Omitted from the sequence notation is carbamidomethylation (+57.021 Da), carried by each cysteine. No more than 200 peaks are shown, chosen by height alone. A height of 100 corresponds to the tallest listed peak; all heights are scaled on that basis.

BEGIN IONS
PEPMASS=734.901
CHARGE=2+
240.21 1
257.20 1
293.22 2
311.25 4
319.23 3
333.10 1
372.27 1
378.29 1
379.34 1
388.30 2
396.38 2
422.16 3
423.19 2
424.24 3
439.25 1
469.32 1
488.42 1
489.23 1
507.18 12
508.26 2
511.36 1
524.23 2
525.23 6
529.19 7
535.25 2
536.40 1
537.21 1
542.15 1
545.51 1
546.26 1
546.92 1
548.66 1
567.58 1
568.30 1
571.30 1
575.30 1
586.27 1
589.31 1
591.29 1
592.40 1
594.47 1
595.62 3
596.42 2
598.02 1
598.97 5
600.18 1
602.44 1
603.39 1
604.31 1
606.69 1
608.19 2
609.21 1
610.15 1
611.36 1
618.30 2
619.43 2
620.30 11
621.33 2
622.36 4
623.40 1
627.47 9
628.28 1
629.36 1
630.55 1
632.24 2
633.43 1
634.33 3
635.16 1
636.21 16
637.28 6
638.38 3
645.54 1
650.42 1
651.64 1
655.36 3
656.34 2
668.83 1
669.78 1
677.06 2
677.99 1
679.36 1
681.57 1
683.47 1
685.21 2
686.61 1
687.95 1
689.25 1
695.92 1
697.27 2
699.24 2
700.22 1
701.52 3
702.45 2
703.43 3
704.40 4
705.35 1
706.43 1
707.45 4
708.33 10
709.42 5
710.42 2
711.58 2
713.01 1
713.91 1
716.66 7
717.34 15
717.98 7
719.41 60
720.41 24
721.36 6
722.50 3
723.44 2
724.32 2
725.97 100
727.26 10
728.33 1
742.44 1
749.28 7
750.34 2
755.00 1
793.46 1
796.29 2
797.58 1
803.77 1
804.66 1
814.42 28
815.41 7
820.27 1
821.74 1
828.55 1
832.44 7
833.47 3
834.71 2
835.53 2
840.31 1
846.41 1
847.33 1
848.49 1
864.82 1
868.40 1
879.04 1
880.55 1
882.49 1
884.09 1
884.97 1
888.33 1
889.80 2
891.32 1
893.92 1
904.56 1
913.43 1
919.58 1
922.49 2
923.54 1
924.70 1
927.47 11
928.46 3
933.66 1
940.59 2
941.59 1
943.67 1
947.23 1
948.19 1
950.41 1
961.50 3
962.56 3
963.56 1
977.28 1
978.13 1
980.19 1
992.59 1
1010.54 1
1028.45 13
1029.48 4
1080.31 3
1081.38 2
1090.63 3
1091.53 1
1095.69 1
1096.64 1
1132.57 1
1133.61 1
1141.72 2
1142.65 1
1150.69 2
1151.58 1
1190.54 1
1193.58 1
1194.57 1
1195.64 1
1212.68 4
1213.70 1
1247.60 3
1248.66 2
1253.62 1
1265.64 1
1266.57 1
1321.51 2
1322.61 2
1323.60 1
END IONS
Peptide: QQALTLSPTPIN[Deamidated]GK (confidence 99%)
Chemical formula: C64H109N17O22; Monoisotopic mass: 1467.7933 Da; Bonds covered: 6 of 13; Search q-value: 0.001
Assignments: 424.24 b4-NH3; 524.23 b5-H2O; 525.23 b5-NH3; 529.19 y5; 655.36 b6; 724.32 b7-H2O; 725.97 precursor-H2O++; 727.26 y7; 728.33 y7 13C; 814.42 y8; 815.41 y8 13C; 927.47 y9; 928.46 y9 13C; 1028.45 y10; 1029.48 y10 13C; 1212.68 y12; 1213.70 y12 13C; 1247.60 b12-H2O; 1248.66 b12-H2O 13C

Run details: Biological source: Magallana gigas. Sample conditions: material: gill mitochondria; extract: phosphoprotein-enriched mitochondrial proteins. Protein digestion was performed with trypsin. Fragment masses are of low resolution, good to about 0.5 m/z.